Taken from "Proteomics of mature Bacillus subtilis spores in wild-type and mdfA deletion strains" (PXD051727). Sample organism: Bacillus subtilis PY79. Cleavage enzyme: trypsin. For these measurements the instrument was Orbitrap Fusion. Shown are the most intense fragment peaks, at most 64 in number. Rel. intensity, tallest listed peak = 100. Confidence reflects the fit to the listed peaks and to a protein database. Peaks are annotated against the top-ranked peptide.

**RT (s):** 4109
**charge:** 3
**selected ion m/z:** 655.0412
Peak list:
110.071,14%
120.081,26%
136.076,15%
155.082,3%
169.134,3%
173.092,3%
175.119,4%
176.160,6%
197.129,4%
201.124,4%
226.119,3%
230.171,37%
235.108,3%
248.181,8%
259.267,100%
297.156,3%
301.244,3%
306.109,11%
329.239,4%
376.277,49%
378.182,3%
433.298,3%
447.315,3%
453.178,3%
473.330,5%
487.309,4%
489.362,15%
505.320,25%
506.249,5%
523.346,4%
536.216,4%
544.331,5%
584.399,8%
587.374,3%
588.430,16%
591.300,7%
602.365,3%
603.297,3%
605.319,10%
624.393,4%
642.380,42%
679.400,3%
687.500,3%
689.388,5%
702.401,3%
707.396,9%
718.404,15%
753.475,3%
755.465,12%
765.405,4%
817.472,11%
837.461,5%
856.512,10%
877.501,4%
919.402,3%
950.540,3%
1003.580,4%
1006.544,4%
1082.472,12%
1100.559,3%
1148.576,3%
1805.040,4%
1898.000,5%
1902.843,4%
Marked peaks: y1 (376.277), intact tag (230.171), y3 (588.430), b4 (718.404), y2 (489.362), b5 (817.472), b3 (605.319), b2 (506.249), y4 (687.500), b5-CH4SO (753.475), b8 (1148.576)
What it could be:
  [+229.1629]-EM[+15.9949]VIVTDDQVVIK[+229.1629] 90%
Elemental formula: C81[13C]8H153N17[15N]2O27S | Mass error: -4.9 ppm | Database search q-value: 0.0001 | Organism: Bacillus subtilis | Order not fixed by the main ion series: E1-M2, T6-D8